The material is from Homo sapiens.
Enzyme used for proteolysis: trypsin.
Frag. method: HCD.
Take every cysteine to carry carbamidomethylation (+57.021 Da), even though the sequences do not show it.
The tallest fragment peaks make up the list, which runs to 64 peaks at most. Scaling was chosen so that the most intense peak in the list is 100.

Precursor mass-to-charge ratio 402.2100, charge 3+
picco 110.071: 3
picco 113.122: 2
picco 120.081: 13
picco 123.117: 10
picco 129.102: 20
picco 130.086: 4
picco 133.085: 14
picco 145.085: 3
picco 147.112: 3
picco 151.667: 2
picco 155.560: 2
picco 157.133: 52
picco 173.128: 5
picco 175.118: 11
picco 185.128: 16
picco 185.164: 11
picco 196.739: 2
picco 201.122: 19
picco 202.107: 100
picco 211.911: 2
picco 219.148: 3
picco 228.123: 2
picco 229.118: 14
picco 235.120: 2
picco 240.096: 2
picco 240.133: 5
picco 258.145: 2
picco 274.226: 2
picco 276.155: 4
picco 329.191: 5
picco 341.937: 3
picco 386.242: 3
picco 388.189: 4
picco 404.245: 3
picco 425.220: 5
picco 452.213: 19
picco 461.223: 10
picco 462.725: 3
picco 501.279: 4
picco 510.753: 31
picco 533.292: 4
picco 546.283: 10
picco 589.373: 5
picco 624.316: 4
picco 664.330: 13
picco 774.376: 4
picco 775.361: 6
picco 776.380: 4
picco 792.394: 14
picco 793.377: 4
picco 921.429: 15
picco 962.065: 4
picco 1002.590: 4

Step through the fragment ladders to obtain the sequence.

Precursor neutral mass is 1203.608 Da (m/z 402.2100, charge state 3+).

Reading the y ions from the C-terminus, with water plus a proton (19.018) as the start:
y1 147.112: +128.094 = K
y2 276.155: +129.043 = E
y3 404.245: +128.090 = K
y4 533.292: +129.047 = E
y5 664.330: +131.038 = M
y6 792.394: +128.064 = Q
y7 921.429: +129.035 = E
Mass difference, last y ion to MH+: 283.19 = a stretch of undetermined residues

These steps get as far as [gap 283.19]EQMEKEK, leaving the gaps open.

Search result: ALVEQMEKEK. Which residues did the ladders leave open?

The gap of 283.19 is ALV, calculated 283.190.
Its calculated mass is 1203.617 Da, and the precursor gives 1203.608.

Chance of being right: 0.90
Assigned peaks: y1-H2O at 129.102 | y1-NH3 at 130.086 | y1 at 147.112 | a2 at 157.133 | b2 at 185.128 | internal-VE-CO at 201.122 | internal-VE at 229.118 | y2-H2O at 258.145 | y2 at 276.155 | y3-H2O at 386.242 | y6-NH3^2 at 388.189 | y3 at 404.245 | y7-H2O^2 at 452.213 | y7^2 at 461.223 | y8^2 at 510.753 | y4 at 533.292 | y5 at 664.330 | y6-H2O at 774.376 | y6-NH3 at 775.361 | y6 at 792.394 | y7 at 921.429